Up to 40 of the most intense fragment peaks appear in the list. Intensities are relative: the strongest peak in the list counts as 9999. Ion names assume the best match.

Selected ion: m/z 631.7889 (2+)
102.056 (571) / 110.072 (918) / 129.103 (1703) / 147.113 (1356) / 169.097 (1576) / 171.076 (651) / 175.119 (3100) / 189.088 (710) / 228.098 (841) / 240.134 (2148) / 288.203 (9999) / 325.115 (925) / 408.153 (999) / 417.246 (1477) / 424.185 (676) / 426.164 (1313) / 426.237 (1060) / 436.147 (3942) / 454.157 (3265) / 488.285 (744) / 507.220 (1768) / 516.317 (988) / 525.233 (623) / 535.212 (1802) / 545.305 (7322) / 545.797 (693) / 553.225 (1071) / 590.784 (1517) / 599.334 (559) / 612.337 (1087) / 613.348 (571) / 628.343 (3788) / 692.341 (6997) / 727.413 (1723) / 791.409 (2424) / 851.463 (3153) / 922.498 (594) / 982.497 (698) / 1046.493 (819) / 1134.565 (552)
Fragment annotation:
288.203  y2
545.305  y5
692.341  y6
628.343  y6-64
454.157  b5-18
175.119  y1
791.409  y7
727.413  y7-64
417.246  y3
553.225  b6-18
1046.493  y10
488.285  y4
189.088  a2
982.497  y10-64
102.056  a1
Likeliest peptide: ESN(-nh3)GTVM(ox)GAELR
Confidence in the match: 0.70
Precursor neutral mass: 1261.563 Da

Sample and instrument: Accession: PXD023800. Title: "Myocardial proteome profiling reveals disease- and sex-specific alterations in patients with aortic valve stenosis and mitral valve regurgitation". The specimen is from Homo sapiens. SDS lysis, bead homogenisation, SP3 clean-up, trypsin/LysC digestion, StageTips; pooled peptide reference; nanoLC C18 200-min gradient; Q Exactive HF-X Top20 DDA (reference) or Orbitrap Fusion (individual samples); label-free. Experimental condition: run type: pooled QC; method: Q Exactive HF-X, label-free data-dependent acquisition, unfractionated. Protease used: trypsin. Fragmentation mode: HCD.